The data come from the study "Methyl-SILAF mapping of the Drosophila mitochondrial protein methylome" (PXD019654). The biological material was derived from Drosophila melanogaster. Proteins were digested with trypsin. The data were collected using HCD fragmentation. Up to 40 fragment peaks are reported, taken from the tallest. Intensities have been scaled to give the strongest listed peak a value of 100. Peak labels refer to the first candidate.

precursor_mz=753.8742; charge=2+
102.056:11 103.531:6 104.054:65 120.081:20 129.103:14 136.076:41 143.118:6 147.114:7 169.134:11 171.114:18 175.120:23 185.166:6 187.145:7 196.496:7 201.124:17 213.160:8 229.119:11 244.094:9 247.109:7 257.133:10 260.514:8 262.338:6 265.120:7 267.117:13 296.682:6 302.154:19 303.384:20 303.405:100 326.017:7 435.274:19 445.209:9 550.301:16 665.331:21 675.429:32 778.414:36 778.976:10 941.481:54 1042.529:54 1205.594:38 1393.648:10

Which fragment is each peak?
104.054 = immonium M; 941.481 = y(7); 1042.529 = y(8); 136.076 = immonium Y; 1205.594 = y(9); 778.414 = y(6); 175.120 = y(1); 665.331 = y(5); 120.081 = immonium F; 302.154 = b(3); 435.274 = y(3); 171.114 = b(2); 201.124 = int(LN[+0.9840]-CO); 550.301 = y(4); 229.119 = int(LN[+0.9840]); 1393.648 = y(11); 247.109 = int(YT-H2O); 265.120 = int(YT); 143.118 = a(2)

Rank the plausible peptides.
- LGMYTYLN[+0.9840]DLFR 99%